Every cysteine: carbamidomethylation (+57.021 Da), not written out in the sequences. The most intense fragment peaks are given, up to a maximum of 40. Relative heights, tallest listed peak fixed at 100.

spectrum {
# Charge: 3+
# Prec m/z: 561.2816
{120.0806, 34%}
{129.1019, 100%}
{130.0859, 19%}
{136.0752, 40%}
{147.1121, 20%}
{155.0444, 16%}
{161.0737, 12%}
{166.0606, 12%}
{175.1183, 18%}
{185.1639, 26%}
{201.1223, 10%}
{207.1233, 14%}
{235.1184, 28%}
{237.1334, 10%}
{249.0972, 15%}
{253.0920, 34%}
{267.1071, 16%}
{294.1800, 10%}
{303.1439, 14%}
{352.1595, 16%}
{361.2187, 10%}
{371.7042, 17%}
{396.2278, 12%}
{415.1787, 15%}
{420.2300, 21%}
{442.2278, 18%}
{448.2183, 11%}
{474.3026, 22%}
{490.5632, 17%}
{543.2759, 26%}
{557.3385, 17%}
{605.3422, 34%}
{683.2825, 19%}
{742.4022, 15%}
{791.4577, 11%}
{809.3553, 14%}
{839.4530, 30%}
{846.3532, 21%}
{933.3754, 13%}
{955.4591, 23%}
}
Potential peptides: {"IVHDVYP(ox)NRYFDK": 0.35, "anything else": 0.65}
Identified fragments: y1 147.1121, y7 955.4591, y11(3+) 490.5632, y1-18 129.1019, y1-17 130.0859, a2 185.1639, F immonium 120.0806, Y immonium 136.0752

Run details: Species in the dataset: Aedes aegypti and Dengue virus. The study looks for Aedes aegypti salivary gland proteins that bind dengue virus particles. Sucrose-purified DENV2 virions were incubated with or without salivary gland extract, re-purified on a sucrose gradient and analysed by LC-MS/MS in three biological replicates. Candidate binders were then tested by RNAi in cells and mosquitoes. Enzyme used for proteolysis: trypsin.